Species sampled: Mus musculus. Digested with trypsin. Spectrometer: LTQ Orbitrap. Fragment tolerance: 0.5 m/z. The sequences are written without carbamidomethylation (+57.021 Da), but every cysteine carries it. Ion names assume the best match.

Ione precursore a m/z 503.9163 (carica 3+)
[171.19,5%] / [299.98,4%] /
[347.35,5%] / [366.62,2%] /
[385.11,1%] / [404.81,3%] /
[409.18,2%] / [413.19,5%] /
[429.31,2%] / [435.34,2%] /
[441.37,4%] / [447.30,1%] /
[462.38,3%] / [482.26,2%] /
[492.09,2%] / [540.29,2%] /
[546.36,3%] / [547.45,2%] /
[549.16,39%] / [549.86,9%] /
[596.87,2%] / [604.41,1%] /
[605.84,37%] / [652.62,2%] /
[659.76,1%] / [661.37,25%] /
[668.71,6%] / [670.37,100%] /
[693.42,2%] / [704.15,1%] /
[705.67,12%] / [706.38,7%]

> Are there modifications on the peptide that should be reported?
Yes, the peptide has a heavy SILAC label on R13.

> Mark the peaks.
{"546.36": "y_4", "347.35": "y_5++", "404.81": "y_6++", "462.38": "y_7++", "549.16": "y_9++", "605.84": "y_10++", "670.37": "y_11++", "705.67": "y_12++", "171.19": "b_2", "299.98": "b_3", "413.19": "b_4", "540.29": "y_9-H2O++", "596.87": "y_10-H2O++", "661.37": "y_11-H2O++"}

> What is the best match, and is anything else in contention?
VAELSSDDFHLDR[Label:13C(6)] (prob. 0.99)